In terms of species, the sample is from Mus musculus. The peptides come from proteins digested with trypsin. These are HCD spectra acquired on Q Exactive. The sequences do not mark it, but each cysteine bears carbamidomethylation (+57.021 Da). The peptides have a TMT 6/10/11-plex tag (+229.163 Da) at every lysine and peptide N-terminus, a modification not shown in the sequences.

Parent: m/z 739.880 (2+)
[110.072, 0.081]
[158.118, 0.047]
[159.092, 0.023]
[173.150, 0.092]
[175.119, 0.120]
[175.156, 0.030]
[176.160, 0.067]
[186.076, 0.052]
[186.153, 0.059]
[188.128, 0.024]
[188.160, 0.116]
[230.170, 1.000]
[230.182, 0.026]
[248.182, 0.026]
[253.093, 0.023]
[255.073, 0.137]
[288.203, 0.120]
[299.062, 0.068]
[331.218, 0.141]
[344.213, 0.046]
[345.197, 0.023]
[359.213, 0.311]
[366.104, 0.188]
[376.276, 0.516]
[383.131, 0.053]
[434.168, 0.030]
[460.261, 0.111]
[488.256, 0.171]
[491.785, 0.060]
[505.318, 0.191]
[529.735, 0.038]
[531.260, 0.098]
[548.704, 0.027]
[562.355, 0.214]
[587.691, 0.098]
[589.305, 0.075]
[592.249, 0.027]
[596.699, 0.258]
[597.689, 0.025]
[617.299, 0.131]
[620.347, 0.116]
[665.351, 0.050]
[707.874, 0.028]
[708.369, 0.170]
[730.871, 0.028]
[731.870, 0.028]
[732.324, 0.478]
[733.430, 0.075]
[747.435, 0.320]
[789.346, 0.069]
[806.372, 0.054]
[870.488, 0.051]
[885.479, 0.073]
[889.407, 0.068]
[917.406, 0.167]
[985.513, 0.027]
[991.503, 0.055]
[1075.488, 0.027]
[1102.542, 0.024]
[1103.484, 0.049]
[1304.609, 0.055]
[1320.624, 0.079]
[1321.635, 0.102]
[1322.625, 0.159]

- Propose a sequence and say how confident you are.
  EEEDGQWK
ID confidence: 99%

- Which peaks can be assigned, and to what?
  y1 +K: 376.276
y2 +W: 562.355
y4 +GQ: 747.435
y6 +ED: 991.503
b1 +E: 359.213
b2 +E: 488.256
b3 +E: 617.299
b4 +D: 732.324
b5 +G: 789.346
b6 +Q: 917.406
b7 +W: 1103.484
y7-H2O: 1102.542
a1: 331.218
a2: 460.261
a3: 589.305
a6: 889.407
a7: 1075.488
parent-H2O++: 730.871
immonium W: 159.092
intact tag: 230.170

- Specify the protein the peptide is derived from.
  Protein SEC13 homolog (Sec13, Q9D1M0), residues 196 to 203.

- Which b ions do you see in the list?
  b1, b2, b3, b4, b5, b6 and b7.

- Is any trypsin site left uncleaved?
  The peptide contains none.